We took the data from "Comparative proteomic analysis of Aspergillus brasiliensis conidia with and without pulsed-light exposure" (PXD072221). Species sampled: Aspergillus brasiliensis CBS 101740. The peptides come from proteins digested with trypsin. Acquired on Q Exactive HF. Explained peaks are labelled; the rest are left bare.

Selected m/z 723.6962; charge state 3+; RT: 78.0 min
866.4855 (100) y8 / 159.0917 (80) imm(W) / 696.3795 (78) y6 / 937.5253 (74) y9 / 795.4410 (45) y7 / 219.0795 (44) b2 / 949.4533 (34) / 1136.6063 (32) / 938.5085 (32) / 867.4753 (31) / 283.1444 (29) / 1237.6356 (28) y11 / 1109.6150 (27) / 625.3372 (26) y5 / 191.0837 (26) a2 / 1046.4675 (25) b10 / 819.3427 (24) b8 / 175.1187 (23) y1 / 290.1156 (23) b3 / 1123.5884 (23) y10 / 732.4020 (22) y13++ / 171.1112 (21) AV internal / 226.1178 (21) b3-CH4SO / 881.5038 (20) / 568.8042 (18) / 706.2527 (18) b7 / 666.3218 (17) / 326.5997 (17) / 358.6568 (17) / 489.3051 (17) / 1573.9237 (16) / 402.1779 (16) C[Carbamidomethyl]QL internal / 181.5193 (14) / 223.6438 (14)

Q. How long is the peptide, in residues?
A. 20 amino acid residues.

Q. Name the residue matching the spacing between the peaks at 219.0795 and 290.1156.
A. A residue mass of 71.0371, that of alanine (A), matches the observed gap of 71.0361.

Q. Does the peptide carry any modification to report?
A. Yes, oxidation on M1 and carbamidomethylation on C6.

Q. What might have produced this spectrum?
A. M[Oxidation]AAAGC[Carbamidomethyl]QLLNWAAVAAEIHR
Posterior probability: 99%
Runners-up: nothing close

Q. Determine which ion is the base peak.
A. The ion at m/z 866.4855 is y8, corresponding to the last 8 residues (AVAAEIHR), charge 1+.

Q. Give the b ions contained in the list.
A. b2, b3, b7, b8 and b10.

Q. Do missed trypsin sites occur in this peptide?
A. Count: 0.

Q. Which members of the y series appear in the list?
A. y1, y5, y6, y7, y8, y9, y10, y11 and y13.